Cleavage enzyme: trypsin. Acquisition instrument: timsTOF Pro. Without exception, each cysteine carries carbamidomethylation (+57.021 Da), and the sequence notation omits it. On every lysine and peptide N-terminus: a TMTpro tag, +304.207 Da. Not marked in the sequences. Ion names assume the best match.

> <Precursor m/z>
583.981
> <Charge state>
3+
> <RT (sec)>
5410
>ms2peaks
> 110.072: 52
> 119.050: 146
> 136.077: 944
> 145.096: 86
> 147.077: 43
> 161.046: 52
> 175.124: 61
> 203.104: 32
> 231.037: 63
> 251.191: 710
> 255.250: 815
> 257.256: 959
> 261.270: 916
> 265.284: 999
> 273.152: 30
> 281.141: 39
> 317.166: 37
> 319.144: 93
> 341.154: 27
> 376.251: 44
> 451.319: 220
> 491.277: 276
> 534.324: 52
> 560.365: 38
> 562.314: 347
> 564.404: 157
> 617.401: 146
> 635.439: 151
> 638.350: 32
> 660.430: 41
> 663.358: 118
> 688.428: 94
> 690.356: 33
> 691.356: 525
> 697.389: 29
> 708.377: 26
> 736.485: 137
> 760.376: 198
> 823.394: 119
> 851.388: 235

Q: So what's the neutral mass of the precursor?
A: 1748.921 Da, the result of (m/z minus 1.00728) times 3.

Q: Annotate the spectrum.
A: {"451.319": "y1", "564.404": "y2", "635.439": "y3", "736.485": "y4", "376.251": "b1", "491.277": "b2", "562.314": "b3", "691.356": "b4", "851.388": "b5", "534.324": "a3", "663.358": "a4", "823.394": "a5", "136.077": "imm Y"}

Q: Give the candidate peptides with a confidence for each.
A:
- ADAECYTALK (prob. 99%)